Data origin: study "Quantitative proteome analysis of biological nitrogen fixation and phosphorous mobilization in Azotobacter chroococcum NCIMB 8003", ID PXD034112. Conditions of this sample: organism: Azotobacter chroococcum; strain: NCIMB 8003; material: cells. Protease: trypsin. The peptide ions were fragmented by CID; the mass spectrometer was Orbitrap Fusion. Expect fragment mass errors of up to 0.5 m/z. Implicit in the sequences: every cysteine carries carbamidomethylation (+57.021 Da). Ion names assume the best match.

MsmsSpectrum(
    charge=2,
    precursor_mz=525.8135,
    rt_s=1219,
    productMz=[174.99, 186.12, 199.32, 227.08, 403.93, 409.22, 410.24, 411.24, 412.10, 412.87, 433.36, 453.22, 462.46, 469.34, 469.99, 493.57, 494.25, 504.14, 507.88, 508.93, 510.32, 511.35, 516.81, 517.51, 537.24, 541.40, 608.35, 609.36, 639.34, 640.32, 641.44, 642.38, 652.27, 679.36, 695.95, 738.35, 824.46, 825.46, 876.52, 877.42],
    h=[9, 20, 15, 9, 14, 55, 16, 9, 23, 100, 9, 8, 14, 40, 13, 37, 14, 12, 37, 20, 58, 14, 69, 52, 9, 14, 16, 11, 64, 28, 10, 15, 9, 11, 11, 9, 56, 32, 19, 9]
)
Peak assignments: 174.99 (y_1), 409.22 (y_3), 510.32 (y_4), 639.34 (y_5), 824.46 (y_7), 412.87 (y_7++), 469.34 (y_8++), 227.08 (b_2), 541.40 (b_5), 642.38 (b_6), 876.52 (b_8), 199.32 (a_2), 516.81 (parent-H2O++), 410.24 (y_3 isotope), 511.35 (y_4 isotope), 640.32 (y_5 isotope), 825.46 (y_7 isotope), 877.42 (b_8 isotope)
Top candidate: LLGKETPHR
Chance of being right: 0.99
Chemical formula: C46H79N15O13
Monoisotopic mass: 1049.5982 Da
Matched intensity: 63%
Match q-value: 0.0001
Precursor neutral mass: 1049.612 Da
Residues whose order the peaks leave open: G3-K4, P7-H8